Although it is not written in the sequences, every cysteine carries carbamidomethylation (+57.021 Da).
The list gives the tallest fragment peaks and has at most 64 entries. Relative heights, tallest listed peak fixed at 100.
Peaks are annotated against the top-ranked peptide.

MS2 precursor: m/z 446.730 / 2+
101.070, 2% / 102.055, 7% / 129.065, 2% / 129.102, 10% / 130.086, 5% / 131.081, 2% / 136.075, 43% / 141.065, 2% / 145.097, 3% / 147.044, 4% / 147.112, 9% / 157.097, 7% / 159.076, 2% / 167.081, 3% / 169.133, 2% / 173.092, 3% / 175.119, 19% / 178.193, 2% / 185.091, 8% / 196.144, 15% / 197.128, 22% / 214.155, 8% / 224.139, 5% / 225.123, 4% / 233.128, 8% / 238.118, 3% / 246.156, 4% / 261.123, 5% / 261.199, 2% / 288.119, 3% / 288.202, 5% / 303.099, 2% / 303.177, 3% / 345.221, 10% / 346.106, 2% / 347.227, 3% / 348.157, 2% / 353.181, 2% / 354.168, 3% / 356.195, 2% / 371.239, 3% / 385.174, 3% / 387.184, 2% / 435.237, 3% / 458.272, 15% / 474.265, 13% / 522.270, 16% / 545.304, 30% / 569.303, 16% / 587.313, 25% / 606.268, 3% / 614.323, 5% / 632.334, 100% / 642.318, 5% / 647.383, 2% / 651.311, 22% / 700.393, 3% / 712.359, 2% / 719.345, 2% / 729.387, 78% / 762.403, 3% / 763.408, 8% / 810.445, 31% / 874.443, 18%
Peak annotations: [(175.119, "y1 +R"), (246.156, "y2 +A"), (345.221, "y3 +V"), (474.265, "y4 +E"), (545.304, "y5 +A"), (632.334, "y6 +S"), (729.387, "y7 +P"), (261.123, "b2 +YP"), (348.157, "b3 +S"), (614.323, "y6-18"), (712.359, "y7-17"), (356.195, "y7-18^2"), (233.128, "a2"), (131.081, "int SA-28"), (141.065, "int SA-18"), (157.097, "int PS-28"), (159.076, "int SA"), (167.081, "int PS-18"), (185.091, "int PS"), (288.119, "int SAE"), (385.174, "int PSAE"), (387.184, "int SAEV"), (102.055, "imm(E)"), (136.075, "imm(Y)")]
Leading candidate: YPSAEVAR [99%]
Modified residues: none
Elemental formula: C39H61N11O13
Calculated monoisotopic mass: 891.4450 Da
Share of listed intensity explained: 55%
Bond coverage: 7 of 7
Measured neutral mass: 891.445 Da

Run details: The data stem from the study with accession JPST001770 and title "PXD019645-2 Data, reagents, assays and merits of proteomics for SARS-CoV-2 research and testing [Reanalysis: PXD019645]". The proteins underwent trypsin digestion. Analysis was carried out on Orbitrap Fusion Lumos.